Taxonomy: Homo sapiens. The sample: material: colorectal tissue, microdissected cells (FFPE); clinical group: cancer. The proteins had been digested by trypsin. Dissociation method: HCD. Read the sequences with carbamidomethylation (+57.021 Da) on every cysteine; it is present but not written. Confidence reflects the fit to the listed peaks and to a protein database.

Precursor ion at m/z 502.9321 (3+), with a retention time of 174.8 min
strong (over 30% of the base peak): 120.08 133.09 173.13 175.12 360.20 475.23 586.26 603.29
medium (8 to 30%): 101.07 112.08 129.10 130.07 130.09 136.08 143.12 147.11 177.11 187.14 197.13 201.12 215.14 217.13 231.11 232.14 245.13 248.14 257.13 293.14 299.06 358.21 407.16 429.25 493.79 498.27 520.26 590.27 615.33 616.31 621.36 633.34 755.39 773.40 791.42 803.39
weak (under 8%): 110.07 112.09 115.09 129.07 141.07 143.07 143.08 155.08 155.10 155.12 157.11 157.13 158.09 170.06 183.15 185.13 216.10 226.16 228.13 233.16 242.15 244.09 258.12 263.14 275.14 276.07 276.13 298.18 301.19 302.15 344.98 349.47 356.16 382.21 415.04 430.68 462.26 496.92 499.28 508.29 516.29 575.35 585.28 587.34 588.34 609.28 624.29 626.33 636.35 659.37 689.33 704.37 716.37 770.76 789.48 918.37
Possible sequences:
1) QFPFLASIQN[+0.9840]QGR - 98%
Molecular formula: C68H103N19O20; Calculated mass: 1505.7627 Da; Backbone bonds with an ion: 10 of 12; Protein match: Azurocidin (AZU1, P20160); Protein positions: 37-49; Residues the ladder does not order: Q1-F2, P3-F4
Peaks accounted for:
360.20 y3
603.29 y5
475.23 y4
586.26 y5-NH3
120.08 imm F
175.12 y1
173.13 internal-SI-CO
245.13 internal-FP
358.21 internal-PFL
217.13 internal-FP-CO
232.14 y2
201.12 internal-SI
101.07 a1
773.40 b7-H2O
791.42 b7
429.25 internal-PFLA
615.33 b5-H2O
633.34 b5
616.31 y11(2+)
803.39 y7
248.14 a2
520.26 b4
716.37 y6
356.16 b3-NH3
258.12 b2-H2O
158.09 y1-NH3
242.15 internal-IQ
302.15 y5(2+)
704.37 b6
157.11 y1-H2O
276.13 b2
112.09 imm R-NH3
244.09 internal-QN[+0.9840]
496.92 precursor-H2O(3+)
157.13 internal-LA-CO
185.13 internal-LA